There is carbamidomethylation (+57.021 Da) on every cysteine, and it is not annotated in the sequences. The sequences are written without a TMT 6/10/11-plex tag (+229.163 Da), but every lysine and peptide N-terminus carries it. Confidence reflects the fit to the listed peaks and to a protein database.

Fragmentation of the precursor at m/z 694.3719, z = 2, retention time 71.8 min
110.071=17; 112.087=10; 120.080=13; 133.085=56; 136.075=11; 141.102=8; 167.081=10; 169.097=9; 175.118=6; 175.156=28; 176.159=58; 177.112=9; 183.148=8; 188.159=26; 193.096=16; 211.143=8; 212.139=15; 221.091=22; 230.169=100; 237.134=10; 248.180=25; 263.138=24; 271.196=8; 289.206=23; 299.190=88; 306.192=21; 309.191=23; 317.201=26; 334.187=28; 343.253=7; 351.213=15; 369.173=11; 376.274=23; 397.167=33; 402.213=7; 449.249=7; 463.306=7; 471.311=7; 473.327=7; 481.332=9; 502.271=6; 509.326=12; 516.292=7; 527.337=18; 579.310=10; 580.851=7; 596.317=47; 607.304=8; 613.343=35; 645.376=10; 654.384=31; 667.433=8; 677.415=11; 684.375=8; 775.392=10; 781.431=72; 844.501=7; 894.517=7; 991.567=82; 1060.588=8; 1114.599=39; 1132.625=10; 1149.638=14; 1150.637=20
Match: S(ph)LPAGGPAPRR
ID confidence: 85%
Other possibilities: another sequence or form - 15%
Modifications: phosphorylation on S1; Molecular formula: C54[13C]4H100N18[15N]O18P; Theoretical neutral mass: 1386.7336 Da; Precursor mass error: -3.1 ppm; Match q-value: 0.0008; Residues the ladder does not order: L2-P3, A4-R10
Explained peaks: 175.118 -> y1; 781.431 -> y8; 991.567 -> y10; 397.167 -> b1; 607.304 -> b3; 509.326 -> b3-H3PO4; 369.173 -> a1; 579.310 -> a3; 645.376 -> precursor-H3PO4++; 112.087 -> R-NH3 immonium; 230.169 -> cleaved tag

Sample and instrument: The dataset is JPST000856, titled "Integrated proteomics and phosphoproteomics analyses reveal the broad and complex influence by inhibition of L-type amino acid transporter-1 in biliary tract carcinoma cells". Taxonomy: Homo sapiens. Sample details: strain: KKU-100; material: biliary tract cancer cells; extract: IMAC phosphopeptide enrichment. Digestion: trypsin. Tandem mass spectra were obtained on Q Exactive.